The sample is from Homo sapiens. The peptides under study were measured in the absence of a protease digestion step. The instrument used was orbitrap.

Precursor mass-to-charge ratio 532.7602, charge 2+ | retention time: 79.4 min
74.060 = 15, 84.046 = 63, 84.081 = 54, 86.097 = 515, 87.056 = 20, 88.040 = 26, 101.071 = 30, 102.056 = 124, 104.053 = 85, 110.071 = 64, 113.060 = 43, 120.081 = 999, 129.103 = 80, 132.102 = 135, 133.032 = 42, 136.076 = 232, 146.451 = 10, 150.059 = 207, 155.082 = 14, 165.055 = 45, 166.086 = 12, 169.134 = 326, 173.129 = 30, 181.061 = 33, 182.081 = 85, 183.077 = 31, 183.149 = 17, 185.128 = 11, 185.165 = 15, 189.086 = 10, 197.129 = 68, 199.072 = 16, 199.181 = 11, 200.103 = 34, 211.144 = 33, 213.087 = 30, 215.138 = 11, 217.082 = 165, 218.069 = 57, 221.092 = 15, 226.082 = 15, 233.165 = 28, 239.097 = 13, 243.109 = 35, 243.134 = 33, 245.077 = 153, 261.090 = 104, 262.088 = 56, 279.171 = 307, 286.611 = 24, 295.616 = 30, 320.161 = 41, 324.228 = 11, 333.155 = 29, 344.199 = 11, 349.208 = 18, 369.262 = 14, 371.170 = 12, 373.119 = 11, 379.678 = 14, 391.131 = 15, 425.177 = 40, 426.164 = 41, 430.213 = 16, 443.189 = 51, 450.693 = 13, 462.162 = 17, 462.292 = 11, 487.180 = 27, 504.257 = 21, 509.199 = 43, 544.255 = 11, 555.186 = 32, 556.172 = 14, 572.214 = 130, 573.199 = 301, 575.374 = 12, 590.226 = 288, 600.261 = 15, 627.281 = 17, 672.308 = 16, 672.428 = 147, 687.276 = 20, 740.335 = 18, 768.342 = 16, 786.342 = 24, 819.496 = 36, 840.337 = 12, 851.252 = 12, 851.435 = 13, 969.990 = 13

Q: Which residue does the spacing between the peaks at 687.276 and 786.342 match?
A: The distance between the peaks is 99.066, which fits the residue mass of valine (V), 99.068.

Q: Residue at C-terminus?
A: Leucine or isoleucine [L/I].

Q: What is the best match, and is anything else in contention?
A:
* QAENM[+15.9949]PVFL [99%]

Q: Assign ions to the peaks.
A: 84.046 -> Imm-E-H2O, 86.097 -> Imm-L/I, 87.056 -> Imm-N, 101.071 -> a1, 102.056 -> Imm-E, 104.053 -> Imm-M, 120.081 -> Imm-F, 132.102 -> y1, 169.134 -> PV-CO internal, 183.077 -> b2-NH3, 197.129 -> PV internal, 200.103 -> b2, 262.088 -> NM[+15.9949] internal, 279.171 -> y2, 344.199 -> PVF internal, 373.119 -> ENM[+15.9949]-H2O internal, 391.131 -> ENM[+15.9949] internal, 425.177 -> b4-H2O, 426.164 -> b4-NH3, 443.189 -> b4, 572.214 -> b5-H2O, 573.199 -> b5-NH3, 590.226 -> b5, 687.276 -> b6, 768.342 -> b7-H2O, 786.342 -> b7